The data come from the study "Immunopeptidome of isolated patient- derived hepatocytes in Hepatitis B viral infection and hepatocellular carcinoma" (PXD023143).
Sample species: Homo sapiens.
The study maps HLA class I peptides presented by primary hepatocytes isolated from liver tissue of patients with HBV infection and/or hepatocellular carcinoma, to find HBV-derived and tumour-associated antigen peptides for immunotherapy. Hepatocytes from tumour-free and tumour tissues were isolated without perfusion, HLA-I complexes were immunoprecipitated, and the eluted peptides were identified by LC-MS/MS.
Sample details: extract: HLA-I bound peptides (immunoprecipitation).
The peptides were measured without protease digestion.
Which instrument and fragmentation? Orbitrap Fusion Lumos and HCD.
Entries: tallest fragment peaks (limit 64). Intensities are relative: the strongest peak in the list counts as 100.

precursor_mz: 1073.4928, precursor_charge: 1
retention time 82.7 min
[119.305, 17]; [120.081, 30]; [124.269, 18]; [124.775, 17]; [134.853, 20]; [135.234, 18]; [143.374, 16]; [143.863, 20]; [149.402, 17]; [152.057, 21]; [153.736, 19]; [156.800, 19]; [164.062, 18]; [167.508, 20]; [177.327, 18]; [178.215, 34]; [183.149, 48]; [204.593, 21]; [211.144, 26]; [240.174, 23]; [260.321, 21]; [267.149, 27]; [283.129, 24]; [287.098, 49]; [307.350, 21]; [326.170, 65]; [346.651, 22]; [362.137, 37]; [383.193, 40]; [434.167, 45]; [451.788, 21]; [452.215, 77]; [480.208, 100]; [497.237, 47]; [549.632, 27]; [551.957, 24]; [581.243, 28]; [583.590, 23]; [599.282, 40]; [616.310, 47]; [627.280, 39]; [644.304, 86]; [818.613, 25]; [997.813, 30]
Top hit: PIDGNFFTY
Posterior probability: 99%
Formula: C52H68N10O15
Calculated monoisotopic mass: 1072.4866 Da
Precursor mass error: -1.0 ppm
Cleavages seen: 6 of 8
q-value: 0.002
Protein: Aldehyde dehydrogenase 1A1 (ALDH1A1, P00352)
Organism: Homo sapiens
Observed mass: 1072.486 Da
Identified fragments: 283.13 y2, 211.14 b2, 326.17 b3, 383.19 b4, 497.24 b5, 644.30 b6, 480.21 b5-NH3, 627.28 b6-NH3, 183.15 a2, 616.31 a6, 287.10 int DGN, 434.17 int DGNF, 120.08 F immonium